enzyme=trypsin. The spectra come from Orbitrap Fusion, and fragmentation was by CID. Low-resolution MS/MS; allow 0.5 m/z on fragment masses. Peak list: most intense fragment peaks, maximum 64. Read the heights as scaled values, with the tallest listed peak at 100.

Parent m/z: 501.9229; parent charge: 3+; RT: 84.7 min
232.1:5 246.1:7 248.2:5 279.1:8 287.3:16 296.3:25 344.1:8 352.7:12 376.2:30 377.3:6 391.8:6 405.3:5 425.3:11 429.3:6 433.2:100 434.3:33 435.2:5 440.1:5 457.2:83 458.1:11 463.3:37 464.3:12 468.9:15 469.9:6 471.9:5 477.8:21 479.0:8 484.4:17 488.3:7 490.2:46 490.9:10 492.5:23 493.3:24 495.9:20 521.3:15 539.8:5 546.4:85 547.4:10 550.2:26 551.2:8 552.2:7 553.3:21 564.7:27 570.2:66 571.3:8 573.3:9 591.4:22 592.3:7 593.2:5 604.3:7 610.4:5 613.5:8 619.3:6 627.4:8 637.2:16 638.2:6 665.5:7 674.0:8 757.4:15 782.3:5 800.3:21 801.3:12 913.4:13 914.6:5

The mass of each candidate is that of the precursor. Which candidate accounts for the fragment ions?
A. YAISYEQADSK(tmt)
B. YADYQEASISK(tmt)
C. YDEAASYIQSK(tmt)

C, YDEAASYIQSK(tmt).

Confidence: 0.99
Fragment matches: 279.1 [b2], 296.3 [y3^2], 352.7 [y4^2], 376.2 [y1], 377.3 [y1 13C], 425.3 [y5-H2O^2], 457.2 [b8^2], 463.3 [y2], 464.3 [y2 13C], 468.9 [y6-H2O^2], 477.8 [y6^2], 495.9 [precursor-H2O^3], 521.3 [b9^2], 539.8 [y8-H2O^2], 550.2 [b5], 551.2 [b5 13C], 564.7 [b10^2], 573.3 [y3-H2O], 591.4 [y3], 592.3 [y3 13C], 604.3 [y9-H2O^2], 613.5 [y9^2], 619.3 [b6-H2O], 637.2 [b6], 638.2 [b6 13C], 782.3 [b7-H2O], 800.3 [b7], 801.3 [b7 13C], 913.4 [b8], 914.6 [b8 13C]